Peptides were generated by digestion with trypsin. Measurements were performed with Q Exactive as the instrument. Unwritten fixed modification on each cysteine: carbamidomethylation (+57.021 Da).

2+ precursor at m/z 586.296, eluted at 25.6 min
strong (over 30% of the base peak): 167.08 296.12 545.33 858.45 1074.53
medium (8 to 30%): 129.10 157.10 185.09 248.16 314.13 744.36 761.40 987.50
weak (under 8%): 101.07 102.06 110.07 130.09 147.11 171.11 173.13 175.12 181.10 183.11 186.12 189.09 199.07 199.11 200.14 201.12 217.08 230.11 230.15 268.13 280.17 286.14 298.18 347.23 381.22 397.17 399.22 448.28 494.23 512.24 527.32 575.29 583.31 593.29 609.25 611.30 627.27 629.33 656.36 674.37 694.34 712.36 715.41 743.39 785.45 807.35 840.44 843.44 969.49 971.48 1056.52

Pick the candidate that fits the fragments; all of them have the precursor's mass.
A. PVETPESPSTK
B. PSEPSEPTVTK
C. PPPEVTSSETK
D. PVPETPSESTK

Answer: B

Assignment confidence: high
Explained peaks:
ion	m/z
y(8)	858.45
y(5)	545.33
y(10)	1074.53
b(3)-18	296.12
b(2)-18	167.08
b(2)	185.09
b(3)	314.13
a(2)	157.10
y(7)	761.40
y(9)	987.50
y(1)-18	129.10
y(2)	248.16
int PSEPTV	611.30
y(1)	147.11
y(9)-18	969.49
y(1)-17	130.09
imm(E)	102.06
y(8)-18	840.44
y(5)-18	527.32
int SE	217.08
int PT-18	181.10
y(10)-18	1056.52
int PTVT	399.22
b(6)	627.27
y(6)-18	656.36
y(6)	674.37
int PT	199.11
y(3)	347.23
int PSEPT	512.24
int PTV-18	280.17
b(6)-18	609.25
int PTV	298.18
int SE-18	199.07
int PT-28	171.11
y(2)-18	230.15
a(3)	286.14
y(4)	448.28
int SE-28	189.09
b(8)-18	807.35
y(7)-18	743.39
int TV-28	173.13
int TV	201.12
int TV-18	183.11